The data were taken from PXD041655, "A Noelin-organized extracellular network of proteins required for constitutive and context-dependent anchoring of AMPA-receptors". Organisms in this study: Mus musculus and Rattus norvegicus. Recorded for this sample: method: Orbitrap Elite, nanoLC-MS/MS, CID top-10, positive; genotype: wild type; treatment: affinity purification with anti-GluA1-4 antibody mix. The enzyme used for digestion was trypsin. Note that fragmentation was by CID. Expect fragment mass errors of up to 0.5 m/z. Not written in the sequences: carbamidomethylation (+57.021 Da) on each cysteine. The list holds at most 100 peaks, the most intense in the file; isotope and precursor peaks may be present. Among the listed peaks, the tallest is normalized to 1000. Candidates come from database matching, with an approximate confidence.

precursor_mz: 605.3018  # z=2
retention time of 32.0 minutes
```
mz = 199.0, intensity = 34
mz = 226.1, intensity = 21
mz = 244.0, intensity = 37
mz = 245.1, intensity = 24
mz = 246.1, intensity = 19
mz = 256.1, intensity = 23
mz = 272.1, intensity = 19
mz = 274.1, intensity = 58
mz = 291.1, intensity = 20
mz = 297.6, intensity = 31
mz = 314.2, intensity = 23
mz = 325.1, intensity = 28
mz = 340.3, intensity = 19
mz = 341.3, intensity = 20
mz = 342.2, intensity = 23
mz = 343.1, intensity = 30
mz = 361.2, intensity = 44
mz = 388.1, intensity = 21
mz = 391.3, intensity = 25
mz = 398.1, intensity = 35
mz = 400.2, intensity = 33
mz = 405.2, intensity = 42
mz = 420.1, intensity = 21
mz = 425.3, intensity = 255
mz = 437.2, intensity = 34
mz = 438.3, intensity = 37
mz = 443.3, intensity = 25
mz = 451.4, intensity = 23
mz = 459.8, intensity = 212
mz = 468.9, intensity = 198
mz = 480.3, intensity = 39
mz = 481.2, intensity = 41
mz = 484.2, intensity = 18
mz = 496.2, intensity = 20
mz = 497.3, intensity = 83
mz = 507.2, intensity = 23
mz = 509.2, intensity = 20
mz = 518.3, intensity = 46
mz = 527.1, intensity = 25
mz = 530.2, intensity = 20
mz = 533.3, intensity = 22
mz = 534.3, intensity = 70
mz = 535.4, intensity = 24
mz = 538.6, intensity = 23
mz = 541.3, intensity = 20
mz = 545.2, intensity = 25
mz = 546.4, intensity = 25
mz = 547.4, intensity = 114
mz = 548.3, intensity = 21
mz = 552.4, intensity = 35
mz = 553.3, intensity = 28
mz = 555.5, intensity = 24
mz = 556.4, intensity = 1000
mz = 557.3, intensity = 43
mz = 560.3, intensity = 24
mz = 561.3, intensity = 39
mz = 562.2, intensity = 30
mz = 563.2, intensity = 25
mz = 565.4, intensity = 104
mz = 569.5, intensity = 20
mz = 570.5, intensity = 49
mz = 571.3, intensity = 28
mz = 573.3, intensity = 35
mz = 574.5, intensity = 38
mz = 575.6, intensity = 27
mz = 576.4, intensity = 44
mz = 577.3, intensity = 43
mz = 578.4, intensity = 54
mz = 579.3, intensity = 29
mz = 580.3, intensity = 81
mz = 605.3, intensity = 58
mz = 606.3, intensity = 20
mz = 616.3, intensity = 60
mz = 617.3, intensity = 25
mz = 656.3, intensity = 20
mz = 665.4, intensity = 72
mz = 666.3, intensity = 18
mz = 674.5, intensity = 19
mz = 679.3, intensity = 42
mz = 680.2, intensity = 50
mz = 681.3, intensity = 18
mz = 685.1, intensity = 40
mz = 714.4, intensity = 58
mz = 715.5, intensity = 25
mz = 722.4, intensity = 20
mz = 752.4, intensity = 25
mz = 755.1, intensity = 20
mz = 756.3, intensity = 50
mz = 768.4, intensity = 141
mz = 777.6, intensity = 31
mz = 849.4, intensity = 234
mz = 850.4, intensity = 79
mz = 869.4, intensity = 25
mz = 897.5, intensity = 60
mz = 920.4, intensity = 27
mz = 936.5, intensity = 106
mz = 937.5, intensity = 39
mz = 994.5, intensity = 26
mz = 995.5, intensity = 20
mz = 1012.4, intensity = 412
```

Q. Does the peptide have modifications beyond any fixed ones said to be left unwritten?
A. No, there is none to report.

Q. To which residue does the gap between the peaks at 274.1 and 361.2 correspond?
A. The gap amounts to 87.1; the matching residue is serine (S) at residue mass 87.0.

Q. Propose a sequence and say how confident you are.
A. SWSPSAPPPQR (99%)

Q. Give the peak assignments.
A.
* 400.2 = y3
* 497.3 = y4
* 665.4 = y6
* 752.4 = y7
* 849.4 = y8
* 425.3 = y8^2+
* 936.5 = y9
* 468.9 = y9^2+
* 274.1 = b2
* 361.2 = b3
* 545.2 = b5
* 616.3 = b6
* 480.3 = y4-NH3
* 459.8 = y9-H2O^2+
* 256.1 = b2-H2O
* 343.1 = b3-H2O
* 617.3 = b6 isotope
* 666.3 = y6 isotope
* 850.4 = y8 isotope
* 937.5 = y9 isotope

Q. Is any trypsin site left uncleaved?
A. Zero.

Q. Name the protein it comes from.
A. Regulating synaptic membrane exocytosis protein 2 (Rims2, Q9EQZ7, Mus musculus), residues 1037 to 1047.

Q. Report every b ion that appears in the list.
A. b2, b3, b5 and b6.